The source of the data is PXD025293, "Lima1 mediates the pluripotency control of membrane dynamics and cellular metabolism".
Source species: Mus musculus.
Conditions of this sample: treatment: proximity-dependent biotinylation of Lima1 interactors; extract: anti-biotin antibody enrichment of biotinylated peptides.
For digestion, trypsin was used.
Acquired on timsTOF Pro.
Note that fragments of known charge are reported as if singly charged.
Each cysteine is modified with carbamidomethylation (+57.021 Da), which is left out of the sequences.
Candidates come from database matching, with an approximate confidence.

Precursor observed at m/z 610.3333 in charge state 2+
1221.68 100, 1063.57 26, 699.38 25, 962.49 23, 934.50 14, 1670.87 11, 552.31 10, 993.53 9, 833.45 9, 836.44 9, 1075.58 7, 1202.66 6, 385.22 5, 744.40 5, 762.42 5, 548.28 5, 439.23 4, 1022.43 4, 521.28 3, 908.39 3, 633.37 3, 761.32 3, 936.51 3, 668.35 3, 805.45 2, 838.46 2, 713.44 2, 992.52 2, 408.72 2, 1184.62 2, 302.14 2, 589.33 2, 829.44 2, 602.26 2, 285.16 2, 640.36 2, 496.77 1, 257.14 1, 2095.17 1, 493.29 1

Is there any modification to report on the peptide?
Negative.

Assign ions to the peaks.
- 439.23: y3
- 552.31: y4
- 699.38: y5
- 836.44: y6
- 992.52: y8
- 496.77: y8²⁺
- 1063.57: y9
- 285.16: b4
- 521.28: b6
- 668.35: b7
- 493.29: a6
- 640.36: a7

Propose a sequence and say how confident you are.
GVAGVHFIYTR
Probability correct: 0.99

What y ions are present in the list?
y3, y4, y5, y6, y8 and y9.

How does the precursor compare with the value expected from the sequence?
A theoretical m/z of 610.3327 puts the error at +0.9 ppm.

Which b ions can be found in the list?
b4, b6 and b7.